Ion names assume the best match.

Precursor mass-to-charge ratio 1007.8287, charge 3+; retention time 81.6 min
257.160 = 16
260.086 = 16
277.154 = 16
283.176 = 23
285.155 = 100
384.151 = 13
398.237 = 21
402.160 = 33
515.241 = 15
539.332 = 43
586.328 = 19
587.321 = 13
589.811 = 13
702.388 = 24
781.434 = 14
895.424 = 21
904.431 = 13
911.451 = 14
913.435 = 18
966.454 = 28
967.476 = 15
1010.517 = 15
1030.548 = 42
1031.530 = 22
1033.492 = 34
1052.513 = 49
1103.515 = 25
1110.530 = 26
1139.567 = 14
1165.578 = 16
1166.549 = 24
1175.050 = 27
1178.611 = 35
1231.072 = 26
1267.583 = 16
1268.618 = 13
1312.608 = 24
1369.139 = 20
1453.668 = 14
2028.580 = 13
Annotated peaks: a3 (257.160), b3 (285.155), b4 (398.237), y10++ (589.811), y7 (781.434), b15-H2O++ (913.435), y17++ (1052.513), y10 (1178.611), y20++ (1231.072), y21++ (1312.608), y22++ (1369.139)
Leading candidate: NGILYLEDPVNHEWYPHYFVLTSSK
Confidence: good
Modifications: none
Error: -2.2 ppm
Share of listed intensity explained: 36%
Organism: Homo sapiens
Observed mass: 3020.464 Da
Residues whose order the peaks leave open: N1-I3, L6-D8, P9-Y15, P16-Y18, F19-K25

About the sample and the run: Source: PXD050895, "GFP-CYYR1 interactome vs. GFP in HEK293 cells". Sample origin: Homo sapiens. GFP-Trap pull-down from transfected HEK293 lysates, on-bead trypsin/LysC digestion, C18 StageTip desalting; nanoLC (50 cm C18, 91 min gradient) on Q Exactive HF-X, data-dependent top-20 HCD, label-free quantification. Enzyme used for proteolysis: trypsin. The instrument was Q Exactive HF-X, and the fragmentation method was HCD.